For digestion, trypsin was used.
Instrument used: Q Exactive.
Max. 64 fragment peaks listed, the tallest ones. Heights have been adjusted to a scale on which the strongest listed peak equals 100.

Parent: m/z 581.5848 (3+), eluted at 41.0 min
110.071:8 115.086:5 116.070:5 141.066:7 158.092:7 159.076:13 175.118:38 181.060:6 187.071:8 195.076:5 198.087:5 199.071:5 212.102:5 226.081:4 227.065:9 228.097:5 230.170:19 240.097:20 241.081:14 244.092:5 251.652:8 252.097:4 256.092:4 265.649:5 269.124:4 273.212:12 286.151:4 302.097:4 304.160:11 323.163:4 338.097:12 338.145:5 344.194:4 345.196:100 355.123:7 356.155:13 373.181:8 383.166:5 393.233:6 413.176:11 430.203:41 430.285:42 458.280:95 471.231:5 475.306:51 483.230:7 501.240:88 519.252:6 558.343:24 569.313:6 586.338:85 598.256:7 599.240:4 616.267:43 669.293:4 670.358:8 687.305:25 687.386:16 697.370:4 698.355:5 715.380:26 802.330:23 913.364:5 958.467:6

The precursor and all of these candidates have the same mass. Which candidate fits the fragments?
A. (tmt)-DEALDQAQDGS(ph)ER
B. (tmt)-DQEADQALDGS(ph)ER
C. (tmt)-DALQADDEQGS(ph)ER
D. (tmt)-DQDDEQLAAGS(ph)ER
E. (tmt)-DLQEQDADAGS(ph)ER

E: (tmt)-DLQEQDADAGS(ph)ER.

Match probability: 99%
Ions assigned: 158.092 -> y_1-NH3; 159.076 -> int(DA-CO); 175.118 -> y_1; 187.071 -> int(DA); 230.170 -> whole tag; 244.092 -> int(QD); 286.151 -> y_2-H2O; 302.097 -> int(DAD); 304.160 -> y_2; 345.196 -> b_1; 373.181 -> y_3-H3PO4; 430.203 -> y_4-H3PO4; 430.285 -> a_2; 458.280 -> b_2; 501.240 -> y_5-H3PO4; 558.343 -> a_3; 569.313 -> b_3-NH3; 586.338 -> b_3; 616.267 -> y_6-H3PO4; 687.305 -> y_7-H3PO4; 687.386 -> a_4; 697.370 -> b_4-H2O; 698.355 -> b_4-NH3; 715.380 -> b_4; 802.330 -> y_8-H3PO4; 958.467 -> b_6